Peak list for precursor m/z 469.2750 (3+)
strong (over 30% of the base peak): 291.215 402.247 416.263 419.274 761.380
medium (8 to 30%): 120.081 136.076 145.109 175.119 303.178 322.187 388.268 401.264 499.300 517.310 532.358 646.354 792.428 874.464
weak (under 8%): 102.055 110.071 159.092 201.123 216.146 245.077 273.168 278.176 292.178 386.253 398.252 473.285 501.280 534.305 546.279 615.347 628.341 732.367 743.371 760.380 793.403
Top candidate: (+144.10)-ASITEDLLQK(+144.10) (99%)
Modified residues: an iTRAQ 4-plex tag on the N-terminus and an iTRAQ 4-plex tag on K10
Calculated monoisotopic mass: 1404.8068 Da
Share of listed intensity explained: 77%
Bonds covered: 9 of 9
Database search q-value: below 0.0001
Protein's organism: Mus musculus
Neutral mass: 1404.803 Da
Assignments: 102.055: imm. E; 145.109: intact tag; 201.123: internal SI; 216.146: b1; 245.077: internal ED; 291.215: y1; 303.178: b2; 388.268: a3; 398.252: b3-H2O; 401.264: y2-H2O; 402.247: y2-NH3; 416.263: b3; 419.274: y2; 499.300: b4-H2O; 517.310: b4; 532.358: y3; 628.341: b5-H2O; 646.354: b5; 743.371: b6-H2O; 761.380: b6; 874.464: b7

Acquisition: Organism: Mus musculus. Experimental condition: material: sperm; itraq mix: Cmtm4 knockout and wild type. Digestion was done with trypsin. Analysis was carried out on Q Exactive.